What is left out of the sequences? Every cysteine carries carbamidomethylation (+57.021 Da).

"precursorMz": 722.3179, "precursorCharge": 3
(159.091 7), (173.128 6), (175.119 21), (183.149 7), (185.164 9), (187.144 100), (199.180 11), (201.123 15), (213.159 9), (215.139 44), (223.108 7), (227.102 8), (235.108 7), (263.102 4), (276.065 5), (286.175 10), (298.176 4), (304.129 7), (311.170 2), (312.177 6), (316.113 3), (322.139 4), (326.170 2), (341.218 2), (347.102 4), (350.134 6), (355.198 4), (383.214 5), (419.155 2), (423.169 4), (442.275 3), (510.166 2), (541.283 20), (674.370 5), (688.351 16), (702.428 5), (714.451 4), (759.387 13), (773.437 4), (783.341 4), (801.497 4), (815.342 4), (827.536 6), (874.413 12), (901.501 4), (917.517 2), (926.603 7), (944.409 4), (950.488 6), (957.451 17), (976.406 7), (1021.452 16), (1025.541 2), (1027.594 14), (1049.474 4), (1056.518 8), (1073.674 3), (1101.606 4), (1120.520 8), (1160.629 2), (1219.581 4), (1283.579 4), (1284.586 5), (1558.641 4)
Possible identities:
1) TLASYADCYVM[+15.9949]DAFGTAHR | 99%
Modifications: oxidation on M11
Chemical formula: C93H137N25O31S2
Theoretical neutral mass: 2163.9354 Da
Mass error: -1.6 ppm
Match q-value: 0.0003
Order not shown by the fragments: T1-L2, S4-Y5, D7-C8, G15-T16
Interpreted peaks:
mz,ion
175.119,y1
187.144,a2
215.139,b2
235.108,int(YA)
276.065,int(DC)
286.175,b3
304.129,int(ASY-H2O)
312.177,y2
322.139,int(ASY)
347.102,int(ADC)
350.134,int(YAD)
355.198,b4-H2O
383.214,y3
423.169,int(CYV)
510.166,int(YADC)
541.283,y5
688.351,y6
759.387,y7
783.341,y14-CH4SO(2+)
815.342,y14(2+)
874.413,y8
957.451,y9-CH4SO
1021.452,y9
1056.518,y10-CH4SO
1120.520,y10
1219.581,y11-CH4SO
1283.579,y11
1284.586,y11+i
1558.641,y13

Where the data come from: Proteins were proteolysed with trypsin. Mass spectrometer used: Q Exactive HF.